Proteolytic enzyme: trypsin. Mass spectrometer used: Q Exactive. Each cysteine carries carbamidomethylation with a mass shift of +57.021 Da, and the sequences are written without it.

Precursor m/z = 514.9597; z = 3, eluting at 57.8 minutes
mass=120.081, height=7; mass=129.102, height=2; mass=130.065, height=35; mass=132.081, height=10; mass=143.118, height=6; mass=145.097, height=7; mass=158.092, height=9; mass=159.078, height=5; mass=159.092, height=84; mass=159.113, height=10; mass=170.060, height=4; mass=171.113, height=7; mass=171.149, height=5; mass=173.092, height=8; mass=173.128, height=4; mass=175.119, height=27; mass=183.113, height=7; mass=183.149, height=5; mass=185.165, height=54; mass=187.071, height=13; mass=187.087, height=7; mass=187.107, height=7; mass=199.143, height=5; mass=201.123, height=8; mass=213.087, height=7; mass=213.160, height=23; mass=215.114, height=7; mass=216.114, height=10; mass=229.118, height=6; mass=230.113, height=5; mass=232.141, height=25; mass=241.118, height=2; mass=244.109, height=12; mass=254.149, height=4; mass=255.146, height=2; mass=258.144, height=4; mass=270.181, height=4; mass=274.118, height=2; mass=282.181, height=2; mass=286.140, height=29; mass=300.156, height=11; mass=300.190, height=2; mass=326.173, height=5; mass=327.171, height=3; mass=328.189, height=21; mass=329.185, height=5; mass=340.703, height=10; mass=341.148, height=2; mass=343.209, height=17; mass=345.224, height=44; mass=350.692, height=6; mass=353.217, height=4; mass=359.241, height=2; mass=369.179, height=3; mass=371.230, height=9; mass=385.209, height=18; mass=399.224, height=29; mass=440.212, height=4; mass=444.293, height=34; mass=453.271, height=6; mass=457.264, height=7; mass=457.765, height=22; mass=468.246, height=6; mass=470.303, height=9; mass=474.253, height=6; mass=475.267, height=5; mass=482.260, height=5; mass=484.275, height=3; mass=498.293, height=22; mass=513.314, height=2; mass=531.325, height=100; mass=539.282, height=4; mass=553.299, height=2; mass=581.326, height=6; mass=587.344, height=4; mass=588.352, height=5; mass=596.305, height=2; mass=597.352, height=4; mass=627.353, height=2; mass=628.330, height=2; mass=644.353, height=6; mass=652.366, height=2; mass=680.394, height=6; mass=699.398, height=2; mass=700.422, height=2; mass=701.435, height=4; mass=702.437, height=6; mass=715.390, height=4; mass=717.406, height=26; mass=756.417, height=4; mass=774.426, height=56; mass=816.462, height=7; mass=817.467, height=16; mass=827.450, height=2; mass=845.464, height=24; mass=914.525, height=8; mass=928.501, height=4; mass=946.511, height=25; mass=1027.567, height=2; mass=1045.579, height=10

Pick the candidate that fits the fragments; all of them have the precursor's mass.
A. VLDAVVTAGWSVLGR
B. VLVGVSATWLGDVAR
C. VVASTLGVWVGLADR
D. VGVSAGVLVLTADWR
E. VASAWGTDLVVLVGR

A (VLDAVVTAGWSVLGR).

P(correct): 99%
Peak annotations: int. AV-28 (143.118), int. TA-28 (145.097), y1-17 (158.092), int. DA-28 (159.078), imm(W) (159.092), int. SV-28 (159.113), int. AV (171.113), int. VV-28 (171.149), int. TA (173.092), int. VT-28 (173.128), y1 (175.119), int. VT-18 (183.113), a2 (185.165), int. DA (187.071), int. SV (187.107), int. VV (199.143), int. VT (201.123), b2 (213.160), y2-17 (215.114), int. GW-28 (216.114), int. LD (229.118), int. TAG (230.113), y2 (232.141), int. GW (244.109), int. AVV (270.181), int. WS (274.118), int. DAV (286.140), int. LDA (300.156), a3 (300.190), b3 (328.189), y3 (345.224), y6-17^2+ (350.692), a4 (371.230), int. DAVV (385.209), b4 (399.224), y4 (444.293), b5 (498.293), y5-18 (513.314), y5 (531.325), b7-18 (680.394), y6-18 (699.398), y6 (717.406), y7-18 (756.417), y7 (774.426), y8-18 (827.450), y8 (845.464), y9-18 (928.501), y9 (946.511), y10-18 (1027.567), y10 (1045.579)